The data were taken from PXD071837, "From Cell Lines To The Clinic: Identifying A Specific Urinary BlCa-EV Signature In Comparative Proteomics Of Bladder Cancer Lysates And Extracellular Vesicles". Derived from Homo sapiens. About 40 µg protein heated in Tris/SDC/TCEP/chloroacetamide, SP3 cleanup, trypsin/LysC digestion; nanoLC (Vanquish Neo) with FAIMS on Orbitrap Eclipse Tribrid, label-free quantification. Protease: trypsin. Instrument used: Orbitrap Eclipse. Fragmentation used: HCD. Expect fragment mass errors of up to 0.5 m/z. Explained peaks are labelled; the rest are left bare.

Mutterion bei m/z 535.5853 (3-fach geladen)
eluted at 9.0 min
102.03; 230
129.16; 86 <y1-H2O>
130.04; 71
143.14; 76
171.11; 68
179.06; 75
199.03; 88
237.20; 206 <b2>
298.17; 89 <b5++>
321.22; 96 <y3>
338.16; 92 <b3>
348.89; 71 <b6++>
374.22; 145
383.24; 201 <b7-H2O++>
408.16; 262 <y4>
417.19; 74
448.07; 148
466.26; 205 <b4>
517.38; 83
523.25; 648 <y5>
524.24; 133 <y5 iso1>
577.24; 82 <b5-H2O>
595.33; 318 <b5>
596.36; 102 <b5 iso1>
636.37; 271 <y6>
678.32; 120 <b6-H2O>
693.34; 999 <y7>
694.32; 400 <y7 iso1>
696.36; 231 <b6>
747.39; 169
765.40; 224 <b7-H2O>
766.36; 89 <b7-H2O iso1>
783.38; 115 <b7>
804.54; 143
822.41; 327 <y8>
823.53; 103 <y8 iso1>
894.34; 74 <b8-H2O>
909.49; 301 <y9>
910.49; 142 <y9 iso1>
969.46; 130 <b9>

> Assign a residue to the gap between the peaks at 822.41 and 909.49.
The residue matching the gap of 87.08 is serine (S), residue mass 87.03.

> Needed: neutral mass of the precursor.
Multiplying (m/z − 1.00728) by 3 gives a neutral mass of 1603.734 Da.

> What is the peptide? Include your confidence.
VHTQETSEGLDSSSK (confidence 99%)

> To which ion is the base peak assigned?
m/z 693.34 = y7; the last 7 residues (GLDSSSK), charge 1+.

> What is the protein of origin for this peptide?
Glutathione S-transferase C-terminal domain-containing protein (GSTCD, Q8NEC7), residues 221 to 235.

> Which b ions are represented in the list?
b2, b3, b4, b5, b6, b7 and b9.